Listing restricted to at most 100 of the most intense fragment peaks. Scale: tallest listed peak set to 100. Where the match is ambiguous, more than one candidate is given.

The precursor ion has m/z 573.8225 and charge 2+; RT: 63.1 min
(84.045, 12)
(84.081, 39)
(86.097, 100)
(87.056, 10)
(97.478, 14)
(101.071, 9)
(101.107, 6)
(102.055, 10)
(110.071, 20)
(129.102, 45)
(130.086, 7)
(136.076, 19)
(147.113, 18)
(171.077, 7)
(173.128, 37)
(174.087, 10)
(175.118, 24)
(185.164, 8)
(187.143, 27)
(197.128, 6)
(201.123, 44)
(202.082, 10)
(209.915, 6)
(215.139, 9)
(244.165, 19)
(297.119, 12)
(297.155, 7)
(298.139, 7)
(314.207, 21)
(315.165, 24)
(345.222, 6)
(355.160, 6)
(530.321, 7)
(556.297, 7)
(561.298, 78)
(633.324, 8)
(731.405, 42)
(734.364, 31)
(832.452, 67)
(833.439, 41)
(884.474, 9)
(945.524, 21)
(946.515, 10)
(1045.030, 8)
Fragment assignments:
| m/z | ion |
|---|---|
| 84.045 | imm. E-H2O |
| 84.081 | imm. K-NH3 |
| 86.097 | imm. L/I |
| 101.071 | imm. Q |
| 101.107 | imm. K |
| 102.055 | imm. E |
| 129.102 | y1-H2O |
| 130.086 | y1-NH3 |
| 147.113 | y1 |
| 173.128 | a2 |
| 201.123 | b2 |
| 314.207 | b3 |
| 633.324 | y6 |
| 734.364 | y7 |
| 833.439 | y8 |
| 946.515 | y9 |
Possible sequences: {"SLLVTSAAQEK": 0.99}
PTMs: none; Molecular formula: C49H87N13O18; Calculated monoisotopic mass: 1145.6292 Da; Bond coverage: 5 of 10; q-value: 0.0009; Taxon: Saccharomyces cerevisiae; Order not fixed by the main ion series: S1-L2, S6-E10
Further peaks fit a co-eluting peptide: NSLTGLPSTTR/2 at m/z 573.81, with y1 175.118, b2 202.082, b3 315.165, y5 561.298, y7 731.405, y8 832.452

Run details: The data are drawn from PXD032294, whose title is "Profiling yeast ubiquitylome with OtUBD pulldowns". The sample analysed here came from Saccharomyces cerevisiae. Sample details: material: whole cell lysate, affinity pulldown eluate; medium: YPD; time: mid-exponential phase. Cleavage enzyme: trypsin. Spectra from Q Exactive.